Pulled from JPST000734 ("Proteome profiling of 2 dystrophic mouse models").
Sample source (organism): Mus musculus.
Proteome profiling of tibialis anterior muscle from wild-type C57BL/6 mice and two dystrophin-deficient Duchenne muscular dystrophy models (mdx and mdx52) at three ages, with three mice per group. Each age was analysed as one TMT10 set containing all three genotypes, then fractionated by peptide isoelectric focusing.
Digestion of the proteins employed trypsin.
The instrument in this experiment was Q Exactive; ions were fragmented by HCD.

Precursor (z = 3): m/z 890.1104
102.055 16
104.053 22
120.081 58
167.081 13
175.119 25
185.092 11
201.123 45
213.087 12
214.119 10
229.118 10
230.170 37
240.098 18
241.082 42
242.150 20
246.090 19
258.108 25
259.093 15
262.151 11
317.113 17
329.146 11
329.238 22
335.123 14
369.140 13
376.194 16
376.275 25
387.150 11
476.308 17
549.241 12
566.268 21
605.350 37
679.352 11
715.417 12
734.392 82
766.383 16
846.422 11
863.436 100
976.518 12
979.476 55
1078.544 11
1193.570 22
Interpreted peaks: 863.436: y7, 734.392: b4, 120.081: imm. F, 979.476: b6, 201.123: internal SL, 241.082: internal EE-H2O, 605.350: b3, 230.170: intact tag, 258.108: internal QE, 175.119: y1, 329.238: b1, 1193.570: b8, 104.053: imm. M, 566.268: y4, 242.150: internal LQ, 246.090: internal MN, 240.098: internal QE-H2O, 476.308: b2, 766.383: y6, 376.194: y3, 102.055: imm. E, 259.093: internal EE, 369.140: internal QEE-H2O, 167.081: internal PS-H2O, 549.241: y4-NH3, 976.518: y8, 329.146: internal NVD, 1078.544: b7, 262.151: y2, 185.092: internal PS, 387.150: internal QEE, 679.352: y5, 214.119: internal NV, 229.118: internal DL
Putative IDs:
#1 (tmt)-VFEEMNVDLQEELPSLW(kyn)NSR, 90%
PTMs: a TMT 6/10/11-plex tag on the N-terminus and oxidation to kynurenine on W17
Molecular formula: C114[13C]4H183N28[15N]O39S
Error: +1.5 ppm
Explained intensity: 91%
Bonds covered: 15 of 19
Observed mass: 2667.309 Da
Order not fixed by the main ion series: M5-N6, L9-E12